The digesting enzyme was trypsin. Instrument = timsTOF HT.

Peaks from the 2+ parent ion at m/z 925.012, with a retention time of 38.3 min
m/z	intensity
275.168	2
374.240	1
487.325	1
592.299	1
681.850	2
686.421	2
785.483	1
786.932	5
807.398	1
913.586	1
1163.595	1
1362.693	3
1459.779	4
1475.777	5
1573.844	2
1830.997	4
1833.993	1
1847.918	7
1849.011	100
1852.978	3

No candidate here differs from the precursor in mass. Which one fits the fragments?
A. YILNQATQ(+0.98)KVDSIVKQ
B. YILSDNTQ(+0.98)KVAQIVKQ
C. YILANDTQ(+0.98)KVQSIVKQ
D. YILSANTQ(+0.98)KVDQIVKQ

B, i.e. YILSDNTQ(+0.98)KVAQIVKQ. The number of matched b and y ions is 8 for A, 14 for B, 8 for C and 8 for D.

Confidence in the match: high
Also possible: YILSDN(+0.98)TQKVAQIVKQ (very low)
Annotated peaks, taking the likeliest candidate:
y2 275.168
y3 374.240
y4 487.325
y6 686.421
y7 785.483
y8 913.586
y13 1459.779
y14(2+) 786.932
b5 592.299
b7 807.398
b10 1163.595
b12 1362.693
b12(2+) 681.850
b13 1475.777
parent 1849.011